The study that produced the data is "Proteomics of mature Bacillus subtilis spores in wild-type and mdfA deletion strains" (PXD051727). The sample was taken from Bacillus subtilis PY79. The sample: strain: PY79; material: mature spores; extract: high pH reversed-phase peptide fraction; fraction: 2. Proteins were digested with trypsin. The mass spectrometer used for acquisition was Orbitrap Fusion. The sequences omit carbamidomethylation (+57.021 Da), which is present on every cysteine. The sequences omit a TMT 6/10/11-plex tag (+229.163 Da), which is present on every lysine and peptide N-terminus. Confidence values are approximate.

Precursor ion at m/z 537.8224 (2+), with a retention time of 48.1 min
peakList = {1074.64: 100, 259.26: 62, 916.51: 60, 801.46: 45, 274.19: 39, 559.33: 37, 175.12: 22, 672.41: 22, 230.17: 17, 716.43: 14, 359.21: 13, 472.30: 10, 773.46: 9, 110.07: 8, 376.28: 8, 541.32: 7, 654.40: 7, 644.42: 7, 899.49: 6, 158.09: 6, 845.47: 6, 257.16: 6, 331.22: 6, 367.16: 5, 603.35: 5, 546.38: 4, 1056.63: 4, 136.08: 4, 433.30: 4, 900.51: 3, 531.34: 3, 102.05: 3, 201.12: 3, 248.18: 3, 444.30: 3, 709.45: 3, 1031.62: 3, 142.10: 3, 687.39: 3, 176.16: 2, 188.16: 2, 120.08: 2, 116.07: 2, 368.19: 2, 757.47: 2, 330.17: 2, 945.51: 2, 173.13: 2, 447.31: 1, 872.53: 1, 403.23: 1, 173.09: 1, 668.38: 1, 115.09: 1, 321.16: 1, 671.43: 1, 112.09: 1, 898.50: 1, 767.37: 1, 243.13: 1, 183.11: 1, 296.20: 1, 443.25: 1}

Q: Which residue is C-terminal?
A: Arginine, R.

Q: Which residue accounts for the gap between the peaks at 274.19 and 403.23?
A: Spacing 129.04 -> glutamate (E), residue mass 129.04.

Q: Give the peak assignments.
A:
175.12: y1 +R
274.19: y2 +V
403.23: y3 +E
603.35: y5 +SI
716.43: y6 +L
359.21: b1 +E
472.30: b2 +L
559.33: b3 +S
672.41: b4 +I
801.46: b5 +E
158.09: y1-NH3
257.16: y2-NH3
541.32: b3-H2O
654.40: b4-H2O
331.22: a1
444.30: a2
531.34: a3
644.42: a4
773.46: a5
1074.64: precursor
173.13: LS-CO internal
183.11: LS-H2O internal
201.12: LS internal
243.13: IE internal
330.17: SIE internal
443.25: LSIE internal
102.05: imm(E)
112.09: imm(R-NH3)
230.17: tag ion

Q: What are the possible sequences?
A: ELSIEVR
Confidence: 99%